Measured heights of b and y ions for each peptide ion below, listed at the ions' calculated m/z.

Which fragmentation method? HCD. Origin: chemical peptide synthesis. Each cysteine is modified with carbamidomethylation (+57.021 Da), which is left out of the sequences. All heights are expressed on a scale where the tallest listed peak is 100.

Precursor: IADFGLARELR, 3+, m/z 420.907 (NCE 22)
185.128: 10 = b2
288.203: 4 = y2
300.155: 2 = b3
407.748: 4 = y7++
481.283: 16 = y8++
538.796: 84 = y9++
574.315: 100 = y10++

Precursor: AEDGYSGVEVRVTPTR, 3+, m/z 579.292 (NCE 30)
175.119: 5 = y1
201.087: 41 = b2
316.114: 8 = b3
373.135: 3 = b4
373.219: 2 = y3
414.756: 11 = y7++
474.267: 1 = y4
479.277: 4 = y8++
528.812: 3 = y9++
557.322: 25 = y10++
600.838: 69 = y11++
682.370: 17 = y12++
710.881: 46 = y13++
768.394: 100 = y14++
832.916: 4 = y15++

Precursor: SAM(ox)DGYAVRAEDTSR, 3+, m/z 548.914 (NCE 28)
159.076: 14 = b2
175.119: 4 = y1
306.112: 4 = b3
363.199: 7 = y3
417.707: 4 = y7++
467.241: 6 = y8++
478.226: 2 = y4
502.760: 13 = y9++
584.291: 10 = y10++
612.802: 24 = y11++
670.315: 100 = y12++
743.833: 50 = y13++
779.352: 2 = y14++

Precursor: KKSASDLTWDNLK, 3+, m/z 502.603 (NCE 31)
129.102: 91 = b2++
147.113: 24 = y1
257.197: 5 = b2
260.197: 10 = y2
309.166: 19 = b6++
338.177: 7 = y5++
365.708: 11 = b7++
374.240: 14 = y3
388.701: 17 = y6++
415.266: 4 = b4
416.232: 6 = b8++
489.267: 50 = y4
502.298: 52 = b5
509.272: 2 = b9++
617.325: 43 = b6
675.346: 100 = y5
680.349: 6 = b12++
689.354: 8 = y12++
730.409: 25 = b7
776.394: 64 = y6
831.457: 11 = b8
889.478: 6 = y7

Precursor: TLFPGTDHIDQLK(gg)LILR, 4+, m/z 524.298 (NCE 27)
175.119: 6 = y1
215.139: 46 = b2
288.203: 10 = y2
362.207: 7 = b3
378.758: 4 = y5++
401.287: 10 = y3
435.300: 5 = y6++
499.329: 3 = y7++
514.371: 24 = y4
545.977: 2 = y13+++
556.843: 3 = y8++
578.328: 100 = y14+++
627.351: 99 = y15+++
681.914: 4 = y10++
739.428: 2 = y11++
756.509: 11 = y5
789.952: 3 = y12++
818.462: 20 = y13++
866.989: 19 = y14++
1112.679: 2 = y8

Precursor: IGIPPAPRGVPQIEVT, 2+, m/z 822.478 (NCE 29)
120.066: 6 = y1
171.113: 4 = b2
219.134: 12 = y2
284.197: 7 = b3
348.177: 3 = y3
381.250: 4 = b4
461.261: 2 = y4
549.340: 3 = b6
592.351: 10 = b12++
632.356: 2 = y12++
648.893: 7 = b13++
680.883: 100 = y13++
686.372: 9 = y6
713.414: 17 = b14++
762.948: 3 = b15++
958.583: 18 = b10
1095.616: 5 = y10
1166.653: 2 = y11
1183.695: 9 = b12
1263.706: 11 = y12
1296.779: 7 = b13
1360.758: 14 = y13
1425.821: 9 = b14

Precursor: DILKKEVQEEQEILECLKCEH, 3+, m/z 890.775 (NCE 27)
156.077: 100 = y1
229.118: 54 = b2
342.202: 21 = b3
423.683: 8 = y6++
445.150: 42 = y3
544.747: 25 = y8++
573.245: 38 = y4
598.392: 17 = b5
601.289: 17 = y9++
606.827: 8 = b10++
670.856: 12 = b11++
686.329: 12 = y5
727.435: 8 = b6
729.839: 8 = y11++
735.378: 92 = b12++
791.920: 46 = b13++
794.361: 12 = y12++
826.503: 21 = b7
846.360: 38 = y6
848.462: 21 = b14++
858.882: 17 = y13++
912.983: 21 = b15++
975.402: 58 = y7
1036.967: 33 = y16++
1088.486: 79 = y8
1101.014: 83 = y17++
1113.588: 21 = b18++
1165.062: 33 = y18++
1201.570: 21 = y9
1258.125: 33 = b20++